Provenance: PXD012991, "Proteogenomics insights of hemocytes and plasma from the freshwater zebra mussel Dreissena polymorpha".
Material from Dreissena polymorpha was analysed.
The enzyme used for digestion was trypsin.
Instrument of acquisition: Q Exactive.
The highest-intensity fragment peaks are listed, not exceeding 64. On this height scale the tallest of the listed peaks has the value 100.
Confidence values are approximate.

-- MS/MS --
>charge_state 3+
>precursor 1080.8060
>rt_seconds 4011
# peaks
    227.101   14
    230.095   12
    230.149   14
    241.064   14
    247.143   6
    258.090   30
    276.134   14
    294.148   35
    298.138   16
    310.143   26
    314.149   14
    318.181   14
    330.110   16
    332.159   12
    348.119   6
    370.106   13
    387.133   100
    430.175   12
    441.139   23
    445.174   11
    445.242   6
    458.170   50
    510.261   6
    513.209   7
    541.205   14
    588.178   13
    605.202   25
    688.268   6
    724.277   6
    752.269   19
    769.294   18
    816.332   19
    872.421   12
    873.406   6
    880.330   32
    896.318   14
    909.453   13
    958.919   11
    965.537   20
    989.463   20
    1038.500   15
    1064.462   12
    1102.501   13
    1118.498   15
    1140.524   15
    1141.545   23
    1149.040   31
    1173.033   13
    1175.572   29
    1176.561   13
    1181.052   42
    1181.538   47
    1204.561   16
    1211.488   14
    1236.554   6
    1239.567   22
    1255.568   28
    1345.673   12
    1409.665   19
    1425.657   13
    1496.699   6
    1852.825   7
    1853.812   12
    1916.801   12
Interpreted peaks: 310.14 (y2), 510.26 (y4), 989.46 (y8), 1118.50 (y9), 1255.57 (y10), 1425.66 (y12), 1496.70 (y13), 1916.80 (y17), 958.92 (y17^2), 1181.05 (y21^2), 258.09 (b2), 387.13 (b3), 605.20 (b5), 752.27 (b6), 880.33 (b7), 1211.49 (b10), 1852.83 (y17-CH4SO), 1149.04 (y21-CH4SO^2), 1236.55 (y22-NH3^2), 230.10 (a2), 724.28 (a6), 314.15 (internal PSF-H2O), 318.18 (internal FLG), 330.11 (internal ESM-H2O), 332.16 (internal PSF), 348.12 (internal ESM), 445.17 (internal PESM), 445.24 (internal PSFL)
Proposed sequence: C[Carbamidomethyl]PESMFQPSFLGM[Oxidation]ESAGIHETTYNSIM[Dioxidation]K [highly likely]
Mods: carbamidomethylation on C1, oxidation on M13 and dioxidation on M27
Chemical formula: C138H210N34O48S4
Precursor error: +1.3 ppm
Share of listed intensity explained: 47%
Source protein: Actin (DPMN_146333, A0A9D4F5N1)
Protein positions: 345-372
Species: Dreissena polymorpha
Residues the ladder does not order: C1-P2, S4-M5, P8-F10, G12-S15, G17-I18, T21-N24, S25-I26, M27-K28